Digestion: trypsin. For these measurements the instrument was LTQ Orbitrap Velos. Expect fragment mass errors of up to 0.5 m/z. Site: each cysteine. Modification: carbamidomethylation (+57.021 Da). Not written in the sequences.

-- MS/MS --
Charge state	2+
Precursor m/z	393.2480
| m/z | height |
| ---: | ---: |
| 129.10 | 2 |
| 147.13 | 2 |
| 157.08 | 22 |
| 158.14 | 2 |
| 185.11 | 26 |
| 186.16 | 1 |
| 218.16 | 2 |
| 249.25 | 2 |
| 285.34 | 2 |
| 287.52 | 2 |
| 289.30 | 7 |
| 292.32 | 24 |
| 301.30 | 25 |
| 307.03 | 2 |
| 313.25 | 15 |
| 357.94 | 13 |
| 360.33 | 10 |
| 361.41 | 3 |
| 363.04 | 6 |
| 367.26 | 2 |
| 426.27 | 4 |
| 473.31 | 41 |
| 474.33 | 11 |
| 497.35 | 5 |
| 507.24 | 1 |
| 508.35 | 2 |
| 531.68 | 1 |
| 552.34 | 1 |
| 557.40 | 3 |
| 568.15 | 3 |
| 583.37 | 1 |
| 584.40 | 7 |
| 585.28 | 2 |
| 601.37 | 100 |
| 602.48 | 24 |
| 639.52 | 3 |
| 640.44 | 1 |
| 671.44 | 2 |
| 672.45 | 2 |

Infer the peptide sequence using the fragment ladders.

Precursor: m/z 393.2480; charge: 2+; neutral mass: 784.481 Da.

Starting from water plus a proton (19.018), the y series reads from the C-terminus:
y1 147.13: +128.11 = K/Q
y2 218.16: +71.03 = A
y3 289.30: +71.14 = A
y4 360.33: +71.03 = A
y5 473.31: +112.98 = L/I
y6 601.37: +128.06 = K/Q
Going from the last y ion to the whole peptide (MH+): 184.12 = a gap, perhaps A + L/I, or P + S

In the b series, reading runs from the N-terminus and begins at a proton (1.007):
b2 185.11: +184.10 = a gap, perhaps A + L/I, or P + S
b3 313.25: +128.14 = K/Q
b4 426.27: +113.02 = L/I
b5 497.35: +71.08 = A
b7 639.52: +142.17 = a gap consistent with A + A
Subtract the last b ion from the whole peptide (MH+, less water): 127.96 = K/Q

What the steps support is <gap 184.10>(K/Q)LAAA(K/Q); they leave the rest open. L = Leu or Ile.

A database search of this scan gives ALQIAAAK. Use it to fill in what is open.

AL accounts for the 184.10 gap (calc. 184.121).
Its calculated mass is 784.481 Da, and the precursor gives 784.481.

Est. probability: 99%
Fragment ions:
m/z 601.37: y6
m/z 473.31: y5
m/z 185.11: b2
m/z 301.30: y6(2+)
m/z 602.48: y6 13C
m/z 157.08: a2
m/z 313.25: b3
m/z 357.94: y7(2+)
m/z 474.33: y5 13C
m/z 360.33: y4
m/z 584.40: y6-NH3
m/z 289.30: y3
m/z 497.35: b5
m/z 426.27: b4
m/z 639.52: b7
m/z 361.41: y4 13C
m/z 218.16: y2
m/z 585.28: y6-NH3 13C
m/z 147.13: y1
m/z 640.44: b7 13C